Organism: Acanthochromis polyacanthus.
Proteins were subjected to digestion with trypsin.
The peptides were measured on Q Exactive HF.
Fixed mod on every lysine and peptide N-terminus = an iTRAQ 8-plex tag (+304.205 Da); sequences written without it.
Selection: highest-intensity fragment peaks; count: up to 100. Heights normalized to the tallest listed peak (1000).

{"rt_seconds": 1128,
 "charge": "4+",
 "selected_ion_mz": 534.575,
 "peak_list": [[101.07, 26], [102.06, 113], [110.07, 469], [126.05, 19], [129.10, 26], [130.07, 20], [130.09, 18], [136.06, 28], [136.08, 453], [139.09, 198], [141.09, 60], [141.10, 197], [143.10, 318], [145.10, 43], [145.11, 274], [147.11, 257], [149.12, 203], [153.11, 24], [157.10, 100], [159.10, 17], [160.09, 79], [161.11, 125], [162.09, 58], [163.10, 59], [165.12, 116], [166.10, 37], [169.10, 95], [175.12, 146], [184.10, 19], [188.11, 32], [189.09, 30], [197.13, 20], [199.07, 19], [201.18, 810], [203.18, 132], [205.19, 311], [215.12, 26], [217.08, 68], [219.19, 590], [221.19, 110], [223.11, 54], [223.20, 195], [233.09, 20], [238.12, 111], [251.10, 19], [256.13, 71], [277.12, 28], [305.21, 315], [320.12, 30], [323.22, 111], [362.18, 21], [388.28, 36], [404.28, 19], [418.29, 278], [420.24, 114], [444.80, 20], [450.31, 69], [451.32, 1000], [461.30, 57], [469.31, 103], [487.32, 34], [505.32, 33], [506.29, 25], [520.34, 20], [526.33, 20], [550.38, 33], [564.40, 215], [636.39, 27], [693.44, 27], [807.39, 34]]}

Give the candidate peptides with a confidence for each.
#1 LSKPASYSEIK (confidence 99%)

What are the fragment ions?
102.06 (E immonium) | 136.08 (Y immonium) | 238.12 (int(PAS-H2O)) | 256.13 (int(PAS)) | 305.21 (intact tag) | 418.29 (b1) | 451.32 (y1) | 469.31 (b3(2+)) | 487.32 (b2-H2O) | 505.32 (b2) | 564.40 (y2) | 693.44 (y3)